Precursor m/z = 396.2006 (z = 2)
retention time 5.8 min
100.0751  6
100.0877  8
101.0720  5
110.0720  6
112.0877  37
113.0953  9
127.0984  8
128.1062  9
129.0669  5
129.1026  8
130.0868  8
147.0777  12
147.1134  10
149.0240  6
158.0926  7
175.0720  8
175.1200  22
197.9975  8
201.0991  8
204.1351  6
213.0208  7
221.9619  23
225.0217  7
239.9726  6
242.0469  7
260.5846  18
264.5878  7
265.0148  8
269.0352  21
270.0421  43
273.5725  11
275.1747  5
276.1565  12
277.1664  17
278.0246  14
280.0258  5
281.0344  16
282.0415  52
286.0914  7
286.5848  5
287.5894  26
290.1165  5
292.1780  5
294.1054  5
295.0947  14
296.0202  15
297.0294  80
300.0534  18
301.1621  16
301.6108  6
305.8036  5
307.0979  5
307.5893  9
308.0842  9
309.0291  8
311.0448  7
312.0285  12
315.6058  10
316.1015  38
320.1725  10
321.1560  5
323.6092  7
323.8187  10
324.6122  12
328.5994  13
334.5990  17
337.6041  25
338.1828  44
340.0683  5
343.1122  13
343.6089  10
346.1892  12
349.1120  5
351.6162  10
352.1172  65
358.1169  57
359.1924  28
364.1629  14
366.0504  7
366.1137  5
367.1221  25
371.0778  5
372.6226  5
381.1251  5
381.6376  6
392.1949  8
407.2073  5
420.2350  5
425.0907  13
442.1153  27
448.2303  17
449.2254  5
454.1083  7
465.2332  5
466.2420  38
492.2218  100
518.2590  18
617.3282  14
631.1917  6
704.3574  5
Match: SSVDQAGK [0.90]
Modifications: none
Formula: C31H54N10O14
Calculated monoisotopic mass: 790.3821 Da
Precursor error: +5.7 ppm
Intensity explained: 7%
Bonds covered: 6 of 7
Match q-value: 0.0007
Taxon: Homo sapiens
Observed mass: 790.387 Da
Order not shown by the fragments: D4-Q5
Matched peaks:
- 101.0720: imm. Q
- 129.1026: y1-H2O
- 130.0868: y1-NH3
- 147.0777: a2
- 147.1134: y1
- 175.0720: b2
- 204.1351: y2
- 275.1747: y3
- 518.2590: y5
- 617.3282: y6
- 704.3574: y7

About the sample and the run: The sample originates from Homo sapiens. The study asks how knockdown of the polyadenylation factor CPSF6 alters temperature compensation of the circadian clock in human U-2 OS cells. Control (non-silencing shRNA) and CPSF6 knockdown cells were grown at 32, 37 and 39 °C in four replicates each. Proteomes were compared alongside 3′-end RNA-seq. Recorded for this sample: strain: U-2 OS; material: cells. Digestion protease: trypsin. Note that the data were acquired on Q Exactive HF with HCD fragmentation.